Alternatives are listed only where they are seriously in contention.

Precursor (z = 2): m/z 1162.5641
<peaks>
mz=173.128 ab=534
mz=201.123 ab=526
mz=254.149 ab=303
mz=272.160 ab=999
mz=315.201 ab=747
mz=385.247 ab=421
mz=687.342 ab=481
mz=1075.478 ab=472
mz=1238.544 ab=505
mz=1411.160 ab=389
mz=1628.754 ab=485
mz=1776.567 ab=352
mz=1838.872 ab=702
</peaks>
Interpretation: SIAVDPLSGFVYWSDWGEPAK
ID confidence: 90%
Other contenders: none
Theoretical neutral mass: 2323.1161 Da
Error: -1.1 ppm
Bonds covered: 8 of 20
From protein: Very low-density lipoprotein receptor (VLDLR, P98155)
Position in protein: 560-580
Taxon: Homo sapiens
Measured neutral mass: 2323.114 Da
Order taken from the database: S1-I2, V4-D5, P6-L7, S8-V11, W13-D15, W16-E18, P19-K21
Matched peaks: 315.201 -> y3 +PAK | 687.342 -> y6 +WGE | 1075.478 -> y9 +WSD | 1238.544 -> y10 +Y | 1628.754 -> y14 | 1838.872 -> y16 +PL | 201.123 -> b2 +SI | 272.160 -> b3 +A | 254.149 -> b3-H2O | 173.128 -> a2

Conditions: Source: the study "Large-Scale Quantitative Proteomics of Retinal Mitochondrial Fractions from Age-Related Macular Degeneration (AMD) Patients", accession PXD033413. In terms of species, the sample is from Homo sapiens. Cleaved with trypsin. MS/MS acquired on Orbitrap Fusion Lumos.